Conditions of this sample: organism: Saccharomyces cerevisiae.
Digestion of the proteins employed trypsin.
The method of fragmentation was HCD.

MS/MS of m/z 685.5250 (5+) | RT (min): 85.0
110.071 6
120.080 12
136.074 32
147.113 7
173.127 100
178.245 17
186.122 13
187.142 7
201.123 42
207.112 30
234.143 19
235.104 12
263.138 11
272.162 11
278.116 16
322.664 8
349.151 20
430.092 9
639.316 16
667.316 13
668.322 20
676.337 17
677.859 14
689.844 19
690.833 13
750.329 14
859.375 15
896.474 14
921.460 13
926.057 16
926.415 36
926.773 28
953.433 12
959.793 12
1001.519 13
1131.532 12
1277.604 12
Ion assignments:
147.113  y1 +K
234.143  y2 +S
1001.519  y9
639.316  y11 2+ +FE
689.844  y12 2+ +T
201.123  b2 +SL
272.162  b3 +A
173.127  a2
349.151  internal AYN
110.071  Imm-H
120.080  Imm-F
136.074  Imm-Y
Hits:
- SLAYNVSNDYSHHDIESITFEETSHTIVSK, 0.60
Observed mass: 3422.589 Da